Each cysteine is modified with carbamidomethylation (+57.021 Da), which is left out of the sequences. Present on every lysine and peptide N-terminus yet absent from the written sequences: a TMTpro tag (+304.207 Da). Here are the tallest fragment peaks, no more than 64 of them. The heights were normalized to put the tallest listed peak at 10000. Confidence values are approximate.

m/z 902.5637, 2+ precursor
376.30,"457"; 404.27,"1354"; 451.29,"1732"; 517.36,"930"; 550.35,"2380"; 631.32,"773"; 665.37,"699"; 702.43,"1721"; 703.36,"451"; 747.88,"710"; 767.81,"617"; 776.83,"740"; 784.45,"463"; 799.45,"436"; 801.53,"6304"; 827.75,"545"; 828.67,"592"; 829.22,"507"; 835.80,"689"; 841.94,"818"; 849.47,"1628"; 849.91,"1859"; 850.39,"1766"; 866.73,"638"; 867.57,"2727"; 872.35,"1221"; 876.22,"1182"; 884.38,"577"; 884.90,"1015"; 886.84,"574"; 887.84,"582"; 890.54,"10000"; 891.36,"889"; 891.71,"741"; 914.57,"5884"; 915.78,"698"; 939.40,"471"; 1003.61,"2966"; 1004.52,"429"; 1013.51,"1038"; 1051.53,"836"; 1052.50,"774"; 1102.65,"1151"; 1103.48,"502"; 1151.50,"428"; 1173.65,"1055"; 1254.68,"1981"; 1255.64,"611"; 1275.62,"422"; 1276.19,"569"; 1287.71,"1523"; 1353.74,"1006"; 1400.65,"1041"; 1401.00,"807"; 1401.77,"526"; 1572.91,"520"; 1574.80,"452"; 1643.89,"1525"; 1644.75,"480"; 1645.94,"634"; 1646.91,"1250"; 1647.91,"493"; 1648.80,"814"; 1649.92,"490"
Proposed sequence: VLNAVLPQDVK, 99%
Error: +0.7 ppm
Matched intensity: 58%
Backbone bonds with an ion: 9 of 10
Protein match: 3-isopropylmalate dehydrogenase (leuB, A0A291QGM3)
Location: 29-39
Organism: Streptomyces formicae
Residues whose order the peaks leave open: P7-Q8
Peak labels:
376.30,"457" [a1]; 404.27,"1354" [b1]; 451.29,"1732" [y1]; 517.36,"930" [b2]; 550.35,"2380" [y2]; 631.32,"773" [b3]; 665.37,"699" [y3]; 702.43,"1721" [b4]; 703.36,"451" [b4 isotope]; 747.88,"710" [?]; 767.81,"617" [?]; 776.83,"740" [?]; 784.45,"463" [b5-NH3]; 799.45,"436" [?]; 801.53,"6304" [b5]; 827.75,"545" [?]; 828.67,"592" [?]; 829.22,"507" [?]; 835.80,"689" [?]; 841.94,"818" [?]; 849.47,"1628" [?]; 849.91,"1859" [?]; 850.39,"1766" [?]; 866.73,"638" [?]; 867.57,"2727" [?]; 872.35,"1221" [?]; 876.22,"1182" [?]; 884.38,"577" [?]; 884.90,"1015" [?]; 886.84,"574" [?]; 887.84,"582" [?]; 890.54,"10000" [y5]; 891.36,"889" [y5 isotope]; 891.71,"741" [?]; 914.57,"5884" [b6]; 915.78,"698" [?]; 939.40,"471" [?]; 1003.61,"2966" [y6]; 1004.52,"429" [y6 isotope]; 1013.51,"1038" [?]; 1051.53,"836" [?]; 1052.50,"774" [?]; 1102.65,"1151" [y7]; 1103.48,"502" [y7 isotope]; 1151.50,"428" [?]; 1173.65,"1055" [y8]; 1254.68,"1981" [b9]; 1255.64,"611" [b9 isotope]; 1275.62,"422" [?]; 1276.19,"569" [?]; 1287.71,"1523" [y9]; 1353.74,"1006" [b10]; 1400.65,"1041" [?]; 1401.00,"807" [y10]; 1401.77,"526" [?]; 1572.91,"520" [?]; 1574.80,"452" [?]; 1643.89,"1525" [?]; 1644.75,"480" [?]; 1645.94,"634" [?]; 1646.91,"1250" [?]; 1647.91,"493" [?]; 1648.80,"814" [?]; 1649.92,"490" [?]

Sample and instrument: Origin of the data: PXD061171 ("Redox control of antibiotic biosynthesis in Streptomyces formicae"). Species: Streptomyces formicae. Recorded for this sample: material: whole-cell biomass; medium: SFM agar; time: 5 days growth. The enzyme used for digestion was trypsin. The instrument in this experiment was Orbitrap Eclipse; ions were fragmented by CID. Expect fragment mass errors of up to 0.5 m/z.